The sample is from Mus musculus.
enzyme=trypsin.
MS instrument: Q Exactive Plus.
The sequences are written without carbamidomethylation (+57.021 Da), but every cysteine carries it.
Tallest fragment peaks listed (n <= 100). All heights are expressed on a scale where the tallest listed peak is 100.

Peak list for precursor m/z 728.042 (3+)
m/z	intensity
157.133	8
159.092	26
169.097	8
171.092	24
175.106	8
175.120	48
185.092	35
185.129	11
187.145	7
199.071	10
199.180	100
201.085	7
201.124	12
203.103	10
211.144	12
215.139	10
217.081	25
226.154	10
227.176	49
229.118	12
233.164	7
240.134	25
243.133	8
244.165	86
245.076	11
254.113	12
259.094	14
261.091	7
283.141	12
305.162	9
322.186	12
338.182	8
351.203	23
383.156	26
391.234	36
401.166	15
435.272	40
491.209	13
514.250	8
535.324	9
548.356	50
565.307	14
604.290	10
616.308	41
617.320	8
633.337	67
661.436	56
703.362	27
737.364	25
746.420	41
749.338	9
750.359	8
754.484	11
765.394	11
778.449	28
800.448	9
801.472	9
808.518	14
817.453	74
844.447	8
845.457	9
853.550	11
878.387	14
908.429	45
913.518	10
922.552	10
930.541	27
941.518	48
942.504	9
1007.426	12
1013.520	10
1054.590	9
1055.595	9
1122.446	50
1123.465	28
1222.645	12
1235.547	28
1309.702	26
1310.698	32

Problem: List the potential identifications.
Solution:
#1 ILEEMEKSDANNFLILFR (near certain)

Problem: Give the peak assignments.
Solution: 199.180 a2 | 661.436 y5 | 548.356 y4 | 227.176 b2 | 175.120 y1 | 616.308 b5 | 435.272 y3 | 1310.698 y11 M+1 | 1309.702 y11 | 808.518 y6 | 1222.645 y10 | 322.186 y2 | 922.552 y7 | 305.162 y2-NH3